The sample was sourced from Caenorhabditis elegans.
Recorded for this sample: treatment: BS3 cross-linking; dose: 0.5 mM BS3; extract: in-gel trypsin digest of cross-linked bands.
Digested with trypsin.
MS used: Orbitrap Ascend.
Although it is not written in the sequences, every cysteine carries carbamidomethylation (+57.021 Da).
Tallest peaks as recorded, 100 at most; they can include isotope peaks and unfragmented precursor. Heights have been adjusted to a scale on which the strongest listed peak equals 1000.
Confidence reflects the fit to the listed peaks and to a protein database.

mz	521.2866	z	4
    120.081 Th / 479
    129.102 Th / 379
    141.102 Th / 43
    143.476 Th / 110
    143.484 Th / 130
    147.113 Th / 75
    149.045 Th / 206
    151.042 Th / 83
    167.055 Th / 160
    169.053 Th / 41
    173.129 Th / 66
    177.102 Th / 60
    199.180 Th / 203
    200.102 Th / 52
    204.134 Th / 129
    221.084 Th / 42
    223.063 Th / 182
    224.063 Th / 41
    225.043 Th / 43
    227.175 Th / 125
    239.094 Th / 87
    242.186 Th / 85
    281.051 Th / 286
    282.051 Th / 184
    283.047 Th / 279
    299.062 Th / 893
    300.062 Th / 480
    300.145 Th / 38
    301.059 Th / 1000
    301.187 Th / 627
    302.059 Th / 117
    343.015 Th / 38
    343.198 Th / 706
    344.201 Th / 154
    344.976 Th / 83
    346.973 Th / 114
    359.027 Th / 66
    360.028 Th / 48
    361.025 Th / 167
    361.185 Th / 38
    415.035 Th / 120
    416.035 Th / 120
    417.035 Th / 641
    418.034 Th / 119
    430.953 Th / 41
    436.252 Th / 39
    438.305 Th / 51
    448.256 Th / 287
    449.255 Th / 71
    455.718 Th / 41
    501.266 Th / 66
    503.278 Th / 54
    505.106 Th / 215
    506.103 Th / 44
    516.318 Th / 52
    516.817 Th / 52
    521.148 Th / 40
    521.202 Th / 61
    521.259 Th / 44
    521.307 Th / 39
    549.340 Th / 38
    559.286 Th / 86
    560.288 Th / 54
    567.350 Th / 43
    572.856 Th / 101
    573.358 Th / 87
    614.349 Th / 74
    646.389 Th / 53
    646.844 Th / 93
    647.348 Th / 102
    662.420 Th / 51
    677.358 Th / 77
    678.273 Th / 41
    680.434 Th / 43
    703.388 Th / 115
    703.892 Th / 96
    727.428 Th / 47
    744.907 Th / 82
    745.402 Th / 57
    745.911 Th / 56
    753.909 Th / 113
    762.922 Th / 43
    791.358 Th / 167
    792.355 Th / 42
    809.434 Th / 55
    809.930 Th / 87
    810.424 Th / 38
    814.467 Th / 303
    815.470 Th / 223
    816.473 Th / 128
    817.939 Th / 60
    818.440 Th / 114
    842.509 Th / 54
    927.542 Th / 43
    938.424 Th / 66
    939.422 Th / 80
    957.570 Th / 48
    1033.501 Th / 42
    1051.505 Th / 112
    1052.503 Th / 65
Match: none found
Precursor neutral mass: 2081.117 Da